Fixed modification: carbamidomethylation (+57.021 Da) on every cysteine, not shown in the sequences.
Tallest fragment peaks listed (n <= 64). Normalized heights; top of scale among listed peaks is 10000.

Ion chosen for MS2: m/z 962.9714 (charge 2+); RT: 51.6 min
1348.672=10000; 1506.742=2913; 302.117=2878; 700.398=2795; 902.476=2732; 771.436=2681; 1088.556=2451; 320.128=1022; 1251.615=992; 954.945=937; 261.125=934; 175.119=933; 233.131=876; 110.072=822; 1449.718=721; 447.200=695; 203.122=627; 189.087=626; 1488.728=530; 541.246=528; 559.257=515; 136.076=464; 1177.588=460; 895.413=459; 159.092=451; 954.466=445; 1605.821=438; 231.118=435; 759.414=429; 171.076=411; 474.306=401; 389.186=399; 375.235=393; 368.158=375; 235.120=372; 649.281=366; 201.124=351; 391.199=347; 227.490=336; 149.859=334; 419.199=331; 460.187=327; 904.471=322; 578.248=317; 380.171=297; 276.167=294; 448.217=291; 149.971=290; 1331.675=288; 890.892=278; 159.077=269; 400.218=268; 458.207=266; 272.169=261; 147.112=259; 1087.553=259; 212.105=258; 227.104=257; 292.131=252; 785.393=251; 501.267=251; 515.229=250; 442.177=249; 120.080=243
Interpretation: STMVGTPYWMAPEVVTR
Probability correct: 0.99
Other contenders: n/a
Modifications: none
Formula: C86H133N21O25S2
Precursor error: +3.1 ppm
Explained intensity: 81%
Neutral mass: 1923.928 Da
Order not fixed by the main ion series: S1-T2, P12-E13
Ions assigned:
136.076  imm. Y
159.077  GT internal
159.092  imm. W
171.076  b2-H2O
175.119  y1
189.087  b2
201.124  VT internal
203.122  MV-CO internal
227.104  PE internal
231.118  MV internal
233.131  PY-CO internal
261.125  PY internal
276.167  y2
292.131  a3
302.117  b3-H2O
320.128  b3
375.235  y3
389.186  TMVG internal
391.199  a4
419.199  b4
447.200  PYW internal
458.207  b5-H2O
474.306  y4
559.257  b6-H2O
649.281  PYWMA internal
700.398  y6
771.436  y7
902.476  y8
954.466  p-NH3^2
1088.556  y9
1251.615  y10
1348.672  y11
1449.718  y12
1488.728  y13-H2O
1506.742  y13
1605.821  y14

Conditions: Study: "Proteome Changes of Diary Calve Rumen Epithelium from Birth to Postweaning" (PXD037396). organism=Bos taurus. Rumen epithelium ground in liquid nitrogen, lysed in urea buffer, reduced, alkylated, acetone precipitated, trypsin digested and C18 desalted. Label-free nanoLC-MS/MS on a C18 column with a Q Exactive HF, data-dependent top-40 HCD. Conditions of this sample: strain: Holstein; material: rumen epithelium. Protein cleavage by trypsin. Acquired on Q Exactive HF with HCD.